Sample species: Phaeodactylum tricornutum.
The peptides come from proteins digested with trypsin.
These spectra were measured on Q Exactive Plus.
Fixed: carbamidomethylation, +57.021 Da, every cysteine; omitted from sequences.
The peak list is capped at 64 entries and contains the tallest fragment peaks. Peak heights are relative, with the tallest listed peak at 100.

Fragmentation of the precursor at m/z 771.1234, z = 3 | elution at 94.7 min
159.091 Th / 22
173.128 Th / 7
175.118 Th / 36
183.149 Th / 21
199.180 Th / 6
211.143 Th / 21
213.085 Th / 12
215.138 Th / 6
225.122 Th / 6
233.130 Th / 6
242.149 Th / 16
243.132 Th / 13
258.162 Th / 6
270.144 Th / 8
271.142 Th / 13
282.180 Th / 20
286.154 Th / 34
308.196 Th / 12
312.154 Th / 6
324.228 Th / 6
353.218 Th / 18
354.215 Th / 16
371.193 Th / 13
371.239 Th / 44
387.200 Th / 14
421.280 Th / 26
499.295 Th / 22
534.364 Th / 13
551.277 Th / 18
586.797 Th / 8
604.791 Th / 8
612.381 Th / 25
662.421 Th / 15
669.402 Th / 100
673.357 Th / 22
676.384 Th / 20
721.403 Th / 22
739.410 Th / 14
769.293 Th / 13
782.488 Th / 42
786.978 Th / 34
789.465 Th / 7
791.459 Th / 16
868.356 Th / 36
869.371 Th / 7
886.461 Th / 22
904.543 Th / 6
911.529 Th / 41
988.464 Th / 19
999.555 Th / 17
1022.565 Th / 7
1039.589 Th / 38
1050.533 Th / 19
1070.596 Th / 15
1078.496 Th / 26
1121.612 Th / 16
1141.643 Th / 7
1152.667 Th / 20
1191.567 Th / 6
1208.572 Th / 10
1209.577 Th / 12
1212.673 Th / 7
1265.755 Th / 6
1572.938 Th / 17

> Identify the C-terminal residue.
Residue: arginine (R).

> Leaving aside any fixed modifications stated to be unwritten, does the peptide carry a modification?
No.

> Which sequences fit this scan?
{"VWTPLAAPPLLLQELGIQPVR": "near certain"}

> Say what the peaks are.
175.118 [y1], 371.239 [y3], 499.295 [y4], 612.381 [y5], 669.402 [y6], 782.488 [y7], 911.529 [y8], 1039.589 [y9], 1152.667 [y10], 1265.755 [y11], 1572.938 [y14], 786.978 [y14++], 286.154 [b2], 387.200 [b3], 739.410 [b7], 354.215 [y3-NH3], 1022.565 [y9-NH3], 721.403 [b7-H2O], 258.162 [a2], 183.149 [PL-CO internal], 211.143 [PL internal], 215.138 [EL-CO internal], 225.122 [EL-H2O internal], 242.149 [LQ internal], 243.132 [EL internal], 282.180 [PLA internal], 308.196 [PPL internal], 324.228 [PLL internal], 353.218 [PLAA internal], 371.193 [LQE internal], 421.280 [PPLL internal], 534.364 [PPLLL internal], 662.421 [PPLLLQ internal], 159.091 [Imm-W]
Likely also present: M[Oxidation]IDPSSLVELAAALNVAQEVAR [z=3] - 673.357 [y6], 988.464 [b9], 999.555 [y9], 1070.596 [y10]